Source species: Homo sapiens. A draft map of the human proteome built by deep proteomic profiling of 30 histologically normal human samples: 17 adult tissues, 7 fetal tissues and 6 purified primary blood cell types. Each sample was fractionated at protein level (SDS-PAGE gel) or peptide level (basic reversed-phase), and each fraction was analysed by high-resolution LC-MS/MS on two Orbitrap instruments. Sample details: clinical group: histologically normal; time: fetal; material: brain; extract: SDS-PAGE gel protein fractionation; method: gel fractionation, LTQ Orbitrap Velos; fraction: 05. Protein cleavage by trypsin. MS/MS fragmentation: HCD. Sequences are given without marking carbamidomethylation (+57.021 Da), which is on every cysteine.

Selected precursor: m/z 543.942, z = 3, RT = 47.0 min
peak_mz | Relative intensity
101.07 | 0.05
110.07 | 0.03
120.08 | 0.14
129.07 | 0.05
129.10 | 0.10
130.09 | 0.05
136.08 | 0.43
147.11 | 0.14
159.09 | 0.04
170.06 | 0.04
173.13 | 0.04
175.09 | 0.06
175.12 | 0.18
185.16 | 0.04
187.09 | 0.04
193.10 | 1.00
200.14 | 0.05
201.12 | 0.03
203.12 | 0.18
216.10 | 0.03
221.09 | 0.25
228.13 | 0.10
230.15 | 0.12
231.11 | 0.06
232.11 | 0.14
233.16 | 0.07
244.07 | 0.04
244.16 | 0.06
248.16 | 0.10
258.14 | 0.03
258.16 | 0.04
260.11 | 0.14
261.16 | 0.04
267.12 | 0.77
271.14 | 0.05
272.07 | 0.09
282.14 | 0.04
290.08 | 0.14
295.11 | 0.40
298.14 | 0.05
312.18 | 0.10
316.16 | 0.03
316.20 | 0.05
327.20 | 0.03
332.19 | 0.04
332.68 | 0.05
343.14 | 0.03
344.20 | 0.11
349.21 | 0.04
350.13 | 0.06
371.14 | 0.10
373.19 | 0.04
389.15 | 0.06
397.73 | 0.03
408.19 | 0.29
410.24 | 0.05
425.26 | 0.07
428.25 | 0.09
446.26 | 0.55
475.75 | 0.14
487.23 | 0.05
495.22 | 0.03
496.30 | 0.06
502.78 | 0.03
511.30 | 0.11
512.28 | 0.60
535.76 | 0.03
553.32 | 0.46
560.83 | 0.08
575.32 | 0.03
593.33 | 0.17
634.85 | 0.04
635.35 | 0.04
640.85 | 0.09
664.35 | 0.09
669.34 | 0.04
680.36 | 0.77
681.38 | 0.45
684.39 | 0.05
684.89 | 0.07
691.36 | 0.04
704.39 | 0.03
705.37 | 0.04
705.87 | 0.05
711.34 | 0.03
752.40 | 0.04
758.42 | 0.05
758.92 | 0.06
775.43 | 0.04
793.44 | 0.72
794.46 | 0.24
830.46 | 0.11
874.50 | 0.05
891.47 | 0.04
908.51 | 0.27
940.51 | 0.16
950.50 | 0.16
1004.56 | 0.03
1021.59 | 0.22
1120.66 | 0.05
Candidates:
1) GYECVLNIQGAIHR (high, 99%)
Modified residues: only the fixed ones
Monoisotopic mass: 1628.8093 Da
Explained intensity: 37%
Organism: Homo sapiens
Neutral mass: 1628.804 Da
Fragment annotation:
* 101.07 = Imm-Q
* 110.07 = Imm-H
* 136.08 = Imm-Y
* 175.12 = y1+
* 193.10 = a2+
* 221.09 = b2+
* 312.18 = y2+
* 327.20 = int(VLN)
* 332.68 = y6-NH3++
* 350.13 = b3+
* 371.14 = int(ECV-H2O)
* 373.19 = int(CVL)
* 389.15 = int(ECV)
* 397.73 = y7++
* 425.26 = y3+
* 487.23 = int(CVLN)
* 496.30 = y4+
* 502.78 = y9-NH3++
* 511.30 = y9++
* 553.32 = y5+
* 560.83 = y10++
* 640.85 = y11++
* 664.35 = y6-NH3+
* 681.38 = y6+
* 705.37 = y12++
* 705.87 = y12++ iso1
* 794.46 = y7+
* 891.47 = y8-NH3+
* 908.51 = y8+
* 1004.56 = y9-NH3+
* 1021.59 = y9+
* 1120.66 = y10+